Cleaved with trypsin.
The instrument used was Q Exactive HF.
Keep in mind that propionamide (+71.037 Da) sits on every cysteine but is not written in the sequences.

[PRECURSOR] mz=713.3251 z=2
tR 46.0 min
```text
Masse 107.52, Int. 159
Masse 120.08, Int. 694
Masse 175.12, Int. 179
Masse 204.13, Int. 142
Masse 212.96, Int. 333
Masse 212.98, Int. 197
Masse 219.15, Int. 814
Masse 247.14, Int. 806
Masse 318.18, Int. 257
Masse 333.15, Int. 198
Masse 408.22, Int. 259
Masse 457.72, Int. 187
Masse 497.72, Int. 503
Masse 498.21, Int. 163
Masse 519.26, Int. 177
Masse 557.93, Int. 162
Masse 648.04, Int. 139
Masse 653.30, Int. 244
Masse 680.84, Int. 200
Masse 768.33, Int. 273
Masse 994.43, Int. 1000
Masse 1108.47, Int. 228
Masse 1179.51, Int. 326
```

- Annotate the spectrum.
  204.13 is y2 +GK, 408.22 is y4 +GF, 653.30 is y6 +CA, 768.33 is y7 +D, 994.43 is y9 +PE, 497.72 is y9(2+), 1108.47 is y10 +N, 1179.51 is y11 +A, 247.14 is b2 +VF, 318.18 is b3 +A, 219.15 is a2, 333.15 is int FAN, 120.08 is Imm-F

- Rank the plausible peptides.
  VFANPEDCAGFGK 99%